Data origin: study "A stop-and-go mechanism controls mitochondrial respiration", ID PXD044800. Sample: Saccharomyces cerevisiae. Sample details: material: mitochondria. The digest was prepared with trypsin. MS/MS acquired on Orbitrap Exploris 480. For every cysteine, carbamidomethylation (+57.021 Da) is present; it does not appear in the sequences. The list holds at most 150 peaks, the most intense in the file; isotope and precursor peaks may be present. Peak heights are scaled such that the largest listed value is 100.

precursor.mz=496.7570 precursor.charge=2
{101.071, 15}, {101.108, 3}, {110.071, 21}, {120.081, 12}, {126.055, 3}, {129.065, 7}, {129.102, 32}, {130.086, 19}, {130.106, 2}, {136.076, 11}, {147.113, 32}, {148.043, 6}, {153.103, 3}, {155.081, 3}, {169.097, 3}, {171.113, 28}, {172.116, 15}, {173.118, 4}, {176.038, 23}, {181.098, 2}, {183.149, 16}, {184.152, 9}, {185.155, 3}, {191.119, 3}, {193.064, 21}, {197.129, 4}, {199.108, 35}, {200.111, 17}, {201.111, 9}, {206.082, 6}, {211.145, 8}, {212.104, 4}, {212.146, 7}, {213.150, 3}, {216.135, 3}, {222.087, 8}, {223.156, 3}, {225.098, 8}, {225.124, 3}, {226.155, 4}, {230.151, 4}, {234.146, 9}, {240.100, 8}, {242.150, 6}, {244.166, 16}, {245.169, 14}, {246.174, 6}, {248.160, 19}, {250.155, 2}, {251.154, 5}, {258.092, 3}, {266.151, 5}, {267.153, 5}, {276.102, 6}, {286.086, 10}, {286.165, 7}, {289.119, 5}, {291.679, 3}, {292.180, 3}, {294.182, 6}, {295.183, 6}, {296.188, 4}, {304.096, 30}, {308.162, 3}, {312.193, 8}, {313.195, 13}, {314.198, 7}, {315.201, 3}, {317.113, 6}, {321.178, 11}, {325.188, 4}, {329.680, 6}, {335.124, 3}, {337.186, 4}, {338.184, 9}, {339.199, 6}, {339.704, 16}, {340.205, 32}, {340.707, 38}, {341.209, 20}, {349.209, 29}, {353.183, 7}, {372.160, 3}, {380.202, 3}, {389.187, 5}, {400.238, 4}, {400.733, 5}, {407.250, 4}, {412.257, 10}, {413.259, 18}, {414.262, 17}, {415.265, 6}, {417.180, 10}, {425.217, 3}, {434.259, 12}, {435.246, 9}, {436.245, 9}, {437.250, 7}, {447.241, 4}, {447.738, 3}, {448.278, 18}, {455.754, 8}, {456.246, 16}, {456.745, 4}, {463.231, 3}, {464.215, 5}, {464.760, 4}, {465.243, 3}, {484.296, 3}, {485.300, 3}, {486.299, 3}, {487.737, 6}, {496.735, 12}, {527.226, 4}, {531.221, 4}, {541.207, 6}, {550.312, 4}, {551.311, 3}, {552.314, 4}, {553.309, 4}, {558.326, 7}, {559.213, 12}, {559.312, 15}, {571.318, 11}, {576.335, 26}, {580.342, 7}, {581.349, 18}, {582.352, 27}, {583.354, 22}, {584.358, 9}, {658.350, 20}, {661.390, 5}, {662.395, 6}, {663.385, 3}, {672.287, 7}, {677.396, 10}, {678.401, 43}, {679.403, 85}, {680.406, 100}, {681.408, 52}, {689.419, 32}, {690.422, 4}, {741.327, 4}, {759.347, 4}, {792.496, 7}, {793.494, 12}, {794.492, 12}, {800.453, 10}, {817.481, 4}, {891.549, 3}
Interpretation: (fo)-M(ox)QLQVTTK (prob. 90%)
PTMs: formylation on the N-terminus and oxidation on M1
Elemental formula: C41H73N11O15S
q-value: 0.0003
Protein: Mitochondrial 2-oxodicarboxylate carrier 1 (ODC1, Q03028)
Protein positions: 39-46
Assignments:
| m/z | ion |
|---|---|
| 101.07 | imm(Q) |
| 101.11 | imm(K) |
| 129.10 | y1-18 |
| 130.09 | y1-17 |
| 130.11 | y1-18 13C |
| 147.11 | y1 |
| 148.04 | a1 |
| 176.04 | b1 |
| 230.15 | y2-18 |
| 240.10 | b2-64 |
| 248.16 | y2 |
| 276.10 | a2 |
| 286.09 | b2-18 |
| 304.10 | b2 |
| 349.21 | y3 |
| 353.18 | b3-64 |
| 389.19 | a3 |
| 400.24 | y7-18^2 |
| 400.73 | y7-17^2 |
| 417.18 | b3 |
| 448.28 | y4 |
| 464.76 | precursor-64^2 |
| 527.23 | b4-18 |
| 558.33 | y5-18 |
| 559.31 | y5-17 |
| 576.34 | y5 |
| 689.42 | y6 |
| 690.42 | y6 13C |
| 800.45 | y7-17 |
| 817.48 | y7 |